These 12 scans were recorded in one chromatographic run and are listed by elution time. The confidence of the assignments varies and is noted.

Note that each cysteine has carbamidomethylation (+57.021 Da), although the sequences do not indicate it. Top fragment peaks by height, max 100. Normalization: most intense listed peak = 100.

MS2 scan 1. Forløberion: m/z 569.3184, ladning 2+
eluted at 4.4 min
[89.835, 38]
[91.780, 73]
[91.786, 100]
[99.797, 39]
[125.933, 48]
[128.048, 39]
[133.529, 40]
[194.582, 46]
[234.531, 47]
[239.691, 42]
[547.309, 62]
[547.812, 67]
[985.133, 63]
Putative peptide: RNLYM[Oxidation]RIR (0.60) or none of these (0.40)
Peaks accounted for: b(4) (547.309)

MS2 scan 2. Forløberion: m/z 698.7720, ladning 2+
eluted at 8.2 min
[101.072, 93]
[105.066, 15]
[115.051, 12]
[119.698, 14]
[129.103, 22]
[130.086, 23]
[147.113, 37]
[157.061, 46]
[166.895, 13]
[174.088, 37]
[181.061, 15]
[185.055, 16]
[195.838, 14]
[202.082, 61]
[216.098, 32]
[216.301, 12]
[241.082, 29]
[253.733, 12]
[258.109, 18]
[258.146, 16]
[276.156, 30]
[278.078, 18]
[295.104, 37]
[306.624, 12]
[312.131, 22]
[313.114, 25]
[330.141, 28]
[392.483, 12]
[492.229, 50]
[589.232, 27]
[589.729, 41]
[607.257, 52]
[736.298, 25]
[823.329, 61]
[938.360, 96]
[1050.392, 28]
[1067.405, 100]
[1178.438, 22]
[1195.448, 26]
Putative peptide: NSQEDSEDSEEK (0.99)
Peaks accounted for: imm. Q (101.072), y(1)-H2O (129.103), y(1)-NH3 (130.086), y(1) (147.113), a(2) (174.088), b(2)-NH3 (185.055), b(2) (202.082), int SQ (216.098), int QE (258.109), y(2)-H2O (258.146), y(2) (276.156), b(3)-H2O (312.131), b(3)-NH3 (313.114), b(3) (330.141), y(4) (492.229), y(10)-H2O^2 (589.232), y(10)-NH3^2 (589.729), y(5) (607.257), y(6) (736.298), y(7) (823.329), y(8) (938.360), y(9)-NH3 (1050.392), y(9) (1067.405), y(10)-NH3 (1178.438), y(10) (1195.448)

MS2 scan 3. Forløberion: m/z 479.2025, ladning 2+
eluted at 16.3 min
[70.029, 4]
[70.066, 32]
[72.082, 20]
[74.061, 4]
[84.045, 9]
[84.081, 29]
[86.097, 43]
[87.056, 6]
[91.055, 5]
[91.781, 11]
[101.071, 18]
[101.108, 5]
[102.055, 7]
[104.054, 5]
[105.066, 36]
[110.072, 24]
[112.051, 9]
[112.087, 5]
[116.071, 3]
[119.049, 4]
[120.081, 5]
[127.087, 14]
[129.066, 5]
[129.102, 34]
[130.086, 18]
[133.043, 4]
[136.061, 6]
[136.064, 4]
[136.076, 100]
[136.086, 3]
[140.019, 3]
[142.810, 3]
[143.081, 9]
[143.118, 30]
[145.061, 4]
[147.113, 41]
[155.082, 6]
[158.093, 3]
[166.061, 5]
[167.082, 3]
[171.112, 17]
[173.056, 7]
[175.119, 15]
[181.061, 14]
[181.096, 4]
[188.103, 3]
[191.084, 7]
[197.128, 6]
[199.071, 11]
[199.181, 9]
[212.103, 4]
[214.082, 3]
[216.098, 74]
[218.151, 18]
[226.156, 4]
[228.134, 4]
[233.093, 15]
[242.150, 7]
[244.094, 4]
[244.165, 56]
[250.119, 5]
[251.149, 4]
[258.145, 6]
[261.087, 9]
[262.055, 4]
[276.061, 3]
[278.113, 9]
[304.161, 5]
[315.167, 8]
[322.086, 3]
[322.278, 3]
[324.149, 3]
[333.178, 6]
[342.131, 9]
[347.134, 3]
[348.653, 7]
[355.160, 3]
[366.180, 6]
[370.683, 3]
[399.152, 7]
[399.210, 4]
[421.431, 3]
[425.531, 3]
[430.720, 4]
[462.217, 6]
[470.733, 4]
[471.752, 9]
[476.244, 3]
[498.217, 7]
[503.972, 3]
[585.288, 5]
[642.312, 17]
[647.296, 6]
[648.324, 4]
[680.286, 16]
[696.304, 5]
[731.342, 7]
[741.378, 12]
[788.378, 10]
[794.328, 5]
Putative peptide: YNSMEDAK (0.99)
Peaks accounted for: imm. E-H2O (84.045), imm. K-NH3 (84.081), imm. N (87.056), imm. K (101.108), imm. E (102.055), imm. M (104.054), y(1)-H2O (129.102), y(1)-NH3 (130.086), imm. Y (136.076), y(1) (147.113), y(2) (218.151), a(2) (250.119), b(2)-NH3 (261.087), b(2) (278.113), y(3)-H2O (315.167), y(3) (333.178), b(3)-H2O (347.134), y(4) (462.217), y(6) (680.286), y(7) (794.328)

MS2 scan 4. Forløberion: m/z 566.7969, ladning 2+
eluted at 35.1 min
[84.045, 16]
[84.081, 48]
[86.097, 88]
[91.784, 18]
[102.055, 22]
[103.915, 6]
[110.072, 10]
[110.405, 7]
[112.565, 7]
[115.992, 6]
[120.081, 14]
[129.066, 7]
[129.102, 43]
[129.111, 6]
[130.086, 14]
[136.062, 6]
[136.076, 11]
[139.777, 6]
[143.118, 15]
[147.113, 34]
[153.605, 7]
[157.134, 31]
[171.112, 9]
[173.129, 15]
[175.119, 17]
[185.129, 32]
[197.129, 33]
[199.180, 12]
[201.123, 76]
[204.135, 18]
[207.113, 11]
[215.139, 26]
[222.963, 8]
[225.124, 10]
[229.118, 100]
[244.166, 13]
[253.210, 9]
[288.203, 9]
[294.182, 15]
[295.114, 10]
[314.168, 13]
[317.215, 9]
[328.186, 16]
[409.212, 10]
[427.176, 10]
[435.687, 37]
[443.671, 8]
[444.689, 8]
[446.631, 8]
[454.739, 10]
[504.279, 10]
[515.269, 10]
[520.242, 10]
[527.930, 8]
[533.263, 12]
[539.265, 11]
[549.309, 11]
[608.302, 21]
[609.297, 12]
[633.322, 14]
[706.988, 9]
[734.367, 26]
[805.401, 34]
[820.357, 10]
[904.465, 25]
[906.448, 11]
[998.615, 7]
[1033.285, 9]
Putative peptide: VEVATEETVR (0.99)
Peaks accounted for: imm. E-H2O (84.045), imm. E (102.055), y(1) (175.119), a(2) (201.123), b(2) (229.118), b(3) (328.186), y(4) (504.279), y(5) (633.322), y(6) (734.367), y(7) (805.401), y(8) (904.465)

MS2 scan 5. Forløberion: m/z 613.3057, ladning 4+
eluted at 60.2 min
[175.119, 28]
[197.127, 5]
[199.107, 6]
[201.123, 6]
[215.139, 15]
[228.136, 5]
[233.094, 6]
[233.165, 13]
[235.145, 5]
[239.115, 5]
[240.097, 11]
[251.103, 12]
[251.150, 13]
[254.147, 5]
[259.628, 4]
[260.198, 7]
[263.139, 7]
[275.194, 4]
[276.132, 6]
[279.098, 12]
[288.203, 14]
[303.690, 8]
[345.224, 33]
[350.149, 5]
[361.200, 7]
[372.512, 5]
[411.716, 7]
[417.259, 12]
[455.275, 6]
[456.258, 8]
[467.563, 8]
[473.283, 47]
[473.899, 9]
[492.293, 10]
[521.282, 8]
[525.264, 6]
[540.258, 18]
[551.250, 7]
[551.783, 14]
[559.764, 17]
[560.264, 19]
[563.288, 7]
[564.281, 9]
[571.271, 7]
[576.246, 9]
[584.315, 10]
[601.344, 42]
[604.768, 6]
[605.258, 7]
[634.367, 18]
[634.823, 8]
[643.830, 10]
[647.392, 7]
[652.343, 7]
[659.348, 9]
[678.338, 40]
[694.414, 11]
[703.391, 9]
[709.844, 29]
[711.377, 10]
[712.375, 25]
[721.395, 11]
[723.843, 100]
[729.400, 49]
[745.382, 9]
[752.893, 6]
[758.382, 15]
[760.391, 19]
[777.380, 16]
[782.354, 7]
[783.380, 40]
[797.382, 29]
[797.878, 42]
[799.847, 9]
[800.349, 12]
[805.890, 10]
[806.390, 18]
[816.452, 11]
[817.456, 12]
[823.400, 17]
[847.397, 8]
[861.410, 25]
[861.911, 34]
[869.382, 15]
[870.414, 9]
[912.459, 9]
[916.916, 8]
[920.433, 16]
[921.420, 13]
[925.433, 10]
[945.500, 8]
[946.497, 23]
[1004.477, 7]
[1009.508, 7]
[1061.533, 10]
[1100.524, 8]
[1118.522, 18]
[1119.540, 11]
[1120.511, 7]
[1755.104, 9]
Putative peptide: FLRPEDSTRPSCFQQQQGLR (0.99)
Peaks accounted for: y(1) (175.119), a(2) (233.165), y(2) (288.203), y(3) (345.224), b(3) (417.259), y(4)-H2O (455.275), y(4)-NH3 (456.258), y(4) (473.283), b(9)^2 (551.783), y(5)-NH3 (584.315), y(5) (601.344), b(11)-H2O^2 (634.823), b(11)^2 (643.830), y(6)-NH3 (712.375), b(12)^2 (723.843), y(6) (729.400), b(6) (758.382), b(13)^2 (797.382), b(13)^2 isotope (797.878), b(14)^2 (861.410), b(14)^2 isotope (861.911), b(15)-NH3^2 (916.916), b(15)^2 (925.433)

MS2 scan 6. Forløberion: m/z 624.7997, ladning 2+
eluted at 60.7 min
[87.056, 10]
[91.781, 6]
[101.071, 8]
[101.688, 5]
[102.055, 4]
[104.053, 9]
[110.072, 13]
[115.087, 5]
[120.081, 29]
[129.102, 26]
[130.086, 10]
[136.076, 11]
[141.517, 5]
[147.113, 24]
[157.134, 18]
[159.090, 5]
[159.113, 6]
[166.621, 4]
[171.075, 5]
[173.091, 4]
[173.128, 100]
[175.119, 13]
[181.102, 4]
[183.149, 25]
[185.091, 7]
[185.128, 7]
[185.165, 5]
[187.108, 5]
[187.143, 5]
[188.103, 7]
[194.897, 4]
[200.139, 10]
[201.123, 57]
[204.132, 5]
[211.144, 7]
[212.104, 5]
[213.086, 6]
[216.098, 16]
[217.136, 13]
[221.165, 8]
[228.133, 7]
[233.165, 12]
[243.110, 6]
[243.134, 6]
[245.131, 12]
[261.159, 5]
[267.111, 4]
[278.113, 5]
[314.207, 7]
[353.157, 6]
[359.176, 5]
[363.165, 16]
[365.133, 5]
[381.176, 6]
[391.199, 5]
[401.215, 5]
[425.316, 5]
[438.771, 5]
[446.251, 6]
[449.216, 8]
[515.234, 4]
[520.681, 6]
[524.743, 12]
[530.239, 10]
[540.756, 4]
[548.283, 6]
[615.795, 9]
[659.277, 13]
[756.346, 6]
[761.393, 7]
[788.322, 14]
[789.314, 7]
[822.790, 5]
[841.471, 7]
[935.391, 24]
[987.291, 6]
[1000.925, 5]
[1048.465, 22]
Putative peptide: SIIFEEHMDK (0.99)
Peaks accounted for: imm. E (102.055), imm. M (104.053), imm. H (110.072), imm. F (120.081), y(1)-H2O (129.102), y(1)-NH3 (130.086), y(1) (147.113), a(2) (173.128), b(2) (201.123), int IF-CO (233.165), int IF (261.159), b(3) (314.207), y(8)^2 (524.743), y(4) (530.239), parent-H2O^2 (615.795), y(5) (659.277), y(6) (788.322), y(7) (935.391), y(8) (1048.465)

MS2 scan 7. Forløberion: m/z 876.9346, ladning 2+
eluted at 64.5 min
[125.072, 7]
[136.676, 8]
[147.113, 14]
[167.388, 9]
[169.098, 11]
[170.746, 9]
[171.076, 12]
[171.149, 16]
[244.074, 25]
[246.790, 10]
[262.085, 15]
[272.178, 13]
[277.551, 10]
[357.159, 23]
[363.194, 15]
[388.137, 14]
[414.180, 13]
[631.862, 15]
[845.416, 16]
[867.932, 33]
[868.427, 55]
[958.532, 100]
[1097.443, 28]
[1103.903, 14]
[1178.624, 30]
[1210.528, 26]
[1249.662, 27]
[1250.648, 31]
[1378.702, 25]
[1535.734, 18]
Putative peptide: CTIEAGYPGVLSSRDK (0.90)
Peaks accounted for: y(1) (147.113), b(2)-H2O (244.074), b(2) (262.085), b(3)-H2O (357.159), parent-H2O^2 (867.932), parent-NH3^2 (868.427), y(9) (958.532), y(11) (1178.624), y(12) (1249.662), y(13) (1378.702)

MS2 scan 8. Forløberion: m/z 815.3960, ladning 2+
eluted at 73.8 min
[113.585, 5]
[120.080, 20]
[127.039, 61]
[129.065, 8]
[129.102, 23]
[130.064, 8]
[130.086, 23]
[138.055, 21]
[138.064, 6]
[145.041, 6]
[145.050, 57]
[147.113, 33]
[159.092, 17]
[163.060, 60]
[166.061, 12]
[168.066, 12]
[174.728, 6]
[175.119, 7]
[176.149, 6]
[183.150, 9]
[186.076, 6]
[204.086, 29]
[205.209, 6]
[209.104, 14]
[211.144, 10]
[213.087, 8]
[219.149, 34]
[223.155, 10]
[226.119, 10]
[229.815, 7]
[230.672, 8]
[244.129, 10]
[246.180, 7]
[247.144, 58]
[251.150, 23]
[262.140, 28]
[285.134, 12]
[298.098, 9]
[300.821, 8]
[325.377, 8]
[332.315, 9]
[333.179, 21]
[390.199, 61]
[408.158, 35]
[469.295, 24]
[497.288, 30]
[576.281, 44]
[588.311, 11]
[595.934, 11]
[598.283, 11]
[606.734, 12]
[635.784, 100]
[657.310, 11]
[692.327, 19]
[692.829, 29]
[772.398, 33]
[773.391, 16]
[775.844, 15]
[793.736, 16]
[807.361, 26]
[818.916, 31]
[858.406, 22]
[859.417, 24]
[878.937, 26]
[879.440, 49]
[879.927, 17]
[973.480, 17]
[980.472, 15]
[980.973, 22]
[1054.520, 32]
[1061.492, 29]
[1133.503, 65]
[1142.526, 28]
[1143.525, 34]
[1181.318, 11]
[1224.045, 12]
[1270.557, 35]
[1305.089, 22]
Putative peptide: FVIHCNSPVWGADK (0.99)
Peaks accounted for: imm. F (120.080), int GA (129.065), y(1)-H2O (129.102), y(1)-NH3 (130.086), y(1) (147.113), imm. W (159.092), a(2) (219.149), int IH-CO (223.155), y(2)-H2O (244.129), b(2) (247.144), int IH (251.150), y(2) (262.140), int HC (298.098), y(3) (333.179), y(4) (390.199), a(4) (469.295), b(4) (497.288), y(5) (576.281), y(11)^2 (635.784), b(5) (657.310), y(12)^2 (692.327), y(12)^2 isotope (692.829), y(7) (772.398), b(7) (858.406), y(8) (859.417), y(9) (973.480), b(9) (1054.520), y(10) (1133.503), y(11) (1270.557)

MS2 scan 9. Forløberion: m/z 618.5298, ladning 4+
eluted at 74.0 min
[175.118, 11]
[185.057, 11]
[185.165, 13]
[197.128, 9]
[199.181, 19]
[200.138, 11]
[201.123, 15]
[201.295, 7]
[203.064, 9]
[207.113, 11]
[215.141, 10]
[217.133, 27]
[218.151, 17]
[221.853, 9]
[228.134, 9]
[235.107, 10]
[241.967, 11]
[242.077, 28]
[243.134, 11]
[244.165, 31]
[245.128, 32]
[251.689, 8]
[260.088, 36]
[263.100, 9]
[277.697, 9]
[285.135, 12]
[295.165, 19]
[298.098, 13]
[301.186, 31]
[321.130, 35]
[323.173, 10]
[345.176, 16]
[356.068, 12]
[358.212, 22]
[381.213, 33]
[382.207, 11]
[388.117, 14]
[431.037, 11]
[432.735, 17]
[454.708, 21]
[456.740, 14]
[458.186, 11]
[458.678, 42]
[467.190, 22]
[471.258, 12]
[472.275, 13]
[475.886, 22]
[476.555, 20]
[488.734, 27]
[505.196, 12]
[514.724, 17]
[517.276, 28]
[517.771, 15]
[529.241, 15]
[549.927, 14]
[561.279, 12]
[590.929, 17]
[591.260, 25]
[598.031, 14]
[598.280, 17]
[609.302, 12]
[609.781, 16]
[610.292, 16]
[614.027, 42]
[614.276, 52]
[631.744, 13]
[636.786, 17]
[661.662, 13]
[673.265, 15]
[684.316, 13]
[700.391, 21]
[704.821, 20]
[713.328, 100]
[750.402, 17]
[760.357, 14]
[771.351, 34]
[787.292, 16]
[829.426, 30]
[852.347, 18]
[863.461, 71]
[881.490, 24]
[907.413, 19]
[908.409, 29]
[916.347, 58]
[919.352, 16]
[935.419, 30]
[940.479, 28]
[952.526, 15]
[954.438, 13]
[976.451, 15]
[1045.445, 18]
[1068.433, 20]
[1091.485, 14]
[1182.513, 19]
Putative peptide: QEM[Oxidation]ERNEIPFLCHSSTDYAK (0.90)
Peaks accounted for: y(2)-H2O (200.138), y(2)-NH3 (201.123), y(2) (218.151), int IPF (358.212), y(3) (381.213), b(3)-NH3 (388.117), y(8)^2 (454.708), b(7)-H2O^2 (458.186), b(7)-NH3^2 (458.678), b(7)^2 (467.190), y(12)^3 (475.886), b(8)-H2O^2 (514.724), y(10)^2 (591.260), parent-H2O^4 (614.027), parent-NH3^4 (614.276), b(10)-H2O^2 (636.786), b(5)-NH3 (673.265), y(6) (684.316), y(12)^2 (713.328), y(7) (771.351), y(8) (908.409), b(7)-NH3 (916.347), y(9) (1068.433)

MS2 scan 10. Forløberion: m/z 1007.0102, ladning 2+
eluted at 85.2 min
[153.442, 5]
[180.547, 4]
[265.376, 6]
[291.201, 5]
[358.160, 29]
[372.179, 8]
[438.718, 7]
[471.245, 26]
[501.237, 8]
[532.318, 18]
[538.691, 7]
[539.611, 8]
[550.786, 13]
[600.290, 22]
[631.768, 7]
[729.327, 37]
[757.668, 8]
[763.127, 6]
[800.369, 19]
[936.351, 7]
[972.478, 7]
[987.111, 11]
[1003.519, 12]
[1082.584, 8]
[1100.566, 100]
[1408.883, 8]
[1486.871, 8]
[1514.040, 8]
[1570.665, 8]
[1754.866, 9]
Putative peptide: [Acetyl]-SVELEEALPPTSADGTARK (0.90)
Peaks accounted for: b(3) (358.160), int ELE (372.179), b(4) (471.245), y(5) (532.318), y(11)^2 (550.786), b(5) (600.290), b(6) (729.327), b(7) (800.369), y(10) (1003.519), y(11) (1100.566)

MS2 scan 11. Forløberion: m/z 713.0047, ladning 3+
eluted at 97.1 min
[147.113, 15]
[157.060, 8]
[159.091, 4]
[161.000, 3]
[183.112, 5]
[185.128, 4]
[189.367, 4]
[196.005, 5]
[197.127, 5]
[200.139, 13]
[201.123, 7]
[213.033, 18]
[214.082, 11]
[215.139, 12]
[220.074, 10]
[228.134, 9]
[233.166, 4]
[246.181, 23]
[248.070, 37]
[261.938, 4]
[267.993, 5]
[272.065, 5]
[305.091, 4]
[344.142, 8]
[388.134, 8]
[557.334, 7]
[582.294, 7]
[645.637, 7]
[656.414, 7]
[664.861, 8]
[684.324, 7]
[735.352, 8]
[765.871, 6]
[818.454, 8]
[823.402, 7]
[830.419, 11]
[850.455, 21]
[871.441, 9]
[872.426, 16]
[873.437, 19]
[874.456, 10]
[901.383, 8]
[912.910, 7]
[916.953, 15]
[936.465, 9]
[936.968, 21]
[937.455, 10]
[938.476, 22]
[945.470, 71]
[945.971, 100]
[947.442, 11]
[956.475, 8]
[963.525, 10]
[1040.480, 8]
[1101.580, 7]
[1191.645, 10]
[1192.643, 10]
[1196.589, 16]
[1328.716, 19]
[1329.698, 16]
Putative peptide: SCGSSCAVHDLIFWRDVK (0.99)
Peaks accounted for: y(1) (147.113), imm. W (159.091), a(2) (220.074), y(2) (246.181), b(2) (248.070), b(3) (305.091), y(10)^2 (664.861), y(6) (850.455), y(14)^2 (873.437), y(15)^2 (916.953), y(16)-H2O^2 (936.465), y(16)-NH3^2 (936.968), y(16)^2 (945.470), y(16)^2 isotope (945.971), y(7) (963.525), y(9) (1191.645), y(9) isotope (1192.643), y(10) (1328.716)

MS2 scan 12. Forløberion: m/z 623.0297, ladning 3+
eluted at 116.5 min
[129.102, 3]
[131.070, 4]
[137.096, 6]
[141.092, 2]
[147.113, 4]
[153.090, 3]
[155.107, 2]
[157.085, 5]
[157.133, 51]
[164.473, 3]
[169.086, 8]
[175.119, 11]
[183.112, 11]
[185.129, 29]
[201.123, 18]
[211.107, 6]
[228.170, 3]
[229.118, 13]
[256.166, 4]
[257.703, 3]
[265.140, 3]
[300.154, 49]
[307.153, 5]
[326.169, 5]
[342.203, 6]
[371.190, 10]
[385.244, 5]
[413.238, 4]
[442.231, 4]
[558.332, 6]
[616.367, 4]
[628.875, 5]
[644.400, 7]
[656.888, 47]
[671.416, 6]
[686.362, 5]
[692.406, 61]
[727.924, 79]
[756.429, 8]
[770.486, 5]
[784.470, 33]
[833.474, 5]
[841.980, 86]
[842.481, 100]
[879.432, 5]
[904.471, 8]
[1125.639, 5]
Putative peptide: ALDLAAGITRDVLQALAR (0.99)
Peaks accounted for: a(2) (157.133), y(1) (175.119), b(2) (185.129), int LD-CO (201.123), int LD (229.118), int LAA (256.166), b(3) (300.154), int LDL (342.203), int DLAA (371.190), a(4) (385.244), b(4) (413.238), y(5) (558.332), y(12)^2 (656.888), y(6) (671.416), y(13)^2 (692.406), y(14)^2 (727.924), y(7) (770.486), y(15)^2 (784.470), y(16)^2 (841.980), y(16)^2 isotope (842.481), y(10)-NH3 (1125.639)

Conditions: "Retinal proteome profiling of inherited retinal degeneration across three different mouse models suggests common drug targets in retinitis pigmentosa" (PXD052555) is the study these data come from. The sample was sourced from Mus musculus. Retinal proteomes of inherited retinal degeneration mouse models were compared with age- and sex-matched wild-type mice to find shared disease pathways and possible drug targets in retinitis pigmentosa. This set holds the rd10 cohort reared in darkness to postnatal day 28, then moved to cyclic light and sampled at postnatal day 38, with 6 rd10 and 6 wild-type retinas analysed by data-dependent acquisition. The sample: material: retina; genotype: wild type; health: healthy; time: postnatal day 38; setting: dark rearing to postnatal day 28, then cyclic light rearing for 9 days; sex: female. Enzymatic digestion was performed using trypsin. Fragmentation: HCD; instrument: Q Exactive.